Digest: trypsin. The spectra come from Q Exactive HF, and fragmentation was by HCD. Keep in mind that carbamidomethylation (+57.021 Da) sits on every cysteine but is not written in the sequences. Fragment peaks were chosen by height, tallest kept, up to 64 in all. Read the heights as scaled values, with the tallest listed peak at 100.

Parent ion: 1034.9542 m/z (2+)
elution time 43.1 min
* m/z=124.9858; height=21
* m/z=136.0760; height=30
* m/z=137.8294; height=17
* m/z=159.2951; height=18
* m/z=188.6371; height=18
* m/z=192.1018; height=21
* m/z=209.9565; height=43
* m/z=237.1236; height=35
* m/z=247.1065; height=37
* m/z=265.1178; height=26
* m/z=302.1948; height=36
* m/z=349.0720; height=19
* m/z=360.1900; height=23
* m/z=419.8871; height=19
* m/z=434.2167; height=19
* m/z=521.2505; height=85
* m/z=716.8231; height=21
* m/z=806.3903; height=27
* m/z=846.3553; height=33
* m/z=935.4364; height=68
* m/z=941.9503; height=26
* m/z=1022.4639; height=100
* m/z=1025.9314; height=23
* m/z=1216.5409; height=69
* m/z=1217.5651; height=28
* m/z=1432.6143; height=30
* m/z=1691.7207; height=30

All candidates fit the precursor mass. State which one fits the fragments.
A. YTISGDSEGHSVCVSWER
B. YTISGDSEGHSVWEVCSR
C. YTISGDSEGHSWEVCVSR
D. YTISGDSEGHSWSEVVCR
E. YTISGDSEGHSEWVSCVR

The answer is E, YTISGDSEGHSEWVSCVR. b and y ions that find a matching peak: 8 for A, 9 for B, 9 for C, 9 for D and 11 for E.

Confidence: 0.99
Interpreted peaks: immonium Y (136.0760) | a2 (237.1236) | b2-H2O (247.1065) | b2 (265.1178) | b3-H2O (360.1900) | y3 (434.2167) | y4 (521.2505) | y12++ (716.8231) | y6 (806.3903) | y15++ (846.3553) | y7 (935.4364) | y8 (1022.4639) | parent-H2O++ (1025.9314) | y10 (1216.5409) | y12 (1432.6143) | y15 (1691.7207)